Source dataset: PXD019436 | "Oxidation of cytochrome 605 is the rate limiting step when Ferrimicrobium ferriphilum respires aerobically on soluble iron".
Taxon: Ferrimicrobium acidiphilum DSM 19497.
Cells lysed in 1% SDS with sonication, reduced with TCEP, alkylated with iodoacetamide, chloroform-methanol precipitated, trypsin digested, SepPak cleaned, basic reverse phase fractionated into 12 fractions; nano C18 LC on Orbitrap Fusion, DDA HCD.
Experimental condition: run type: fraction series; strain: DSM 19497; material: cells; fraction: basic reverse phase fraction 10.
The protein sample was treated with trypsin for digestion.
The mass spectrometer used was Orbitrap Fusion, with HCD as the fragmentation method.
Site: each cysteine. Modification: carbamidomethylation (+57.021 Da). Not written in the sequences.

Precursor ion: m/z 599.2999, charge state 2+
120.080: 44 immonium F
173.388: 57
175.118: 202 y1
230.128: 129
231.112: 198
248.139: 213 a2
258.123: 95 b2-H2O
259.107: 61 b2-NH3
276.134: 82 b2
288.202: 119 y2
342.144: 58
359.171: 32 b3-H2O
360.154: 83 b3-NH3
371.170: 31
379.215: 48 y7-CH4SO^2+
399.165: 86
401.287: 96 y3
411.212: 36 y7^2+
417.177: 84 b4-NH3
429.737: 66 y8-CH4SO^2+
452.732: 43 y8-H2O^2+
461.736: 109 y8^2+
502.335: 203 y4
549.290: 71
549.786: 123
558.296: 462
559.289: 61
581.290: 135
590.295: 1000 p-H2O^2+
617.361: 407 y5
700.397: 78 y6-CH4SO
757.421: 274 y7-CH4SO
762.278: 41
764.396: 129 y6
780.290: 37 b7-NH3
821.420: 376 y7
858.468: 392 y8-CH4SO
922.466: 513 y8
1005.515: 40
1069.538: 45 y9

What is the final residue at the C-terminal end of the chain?
R = arginine.

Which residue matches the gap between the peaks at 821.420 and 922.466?
Between the peaks lies a gap of 101.046, matching threonine (T), for which the residue mass is 101.048.

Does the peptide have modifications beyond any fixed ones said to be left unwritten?
Yes, oxidation on M5.

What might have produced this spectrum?
QFTGM[+15.9949]DTLIR
Est. probability: 99%

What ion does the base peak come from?
What appears at m/z 590.295 is p-H2O^2+, namely the whole peptide after loss of water.

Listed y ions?
y1, y2, y3, y4, y5, y6, y7, y8 and y9.

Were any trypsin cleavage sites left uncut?
It has none.

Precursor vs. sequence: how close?
Theoretical m/z = 599.3003, thus error = -0.6 ppm.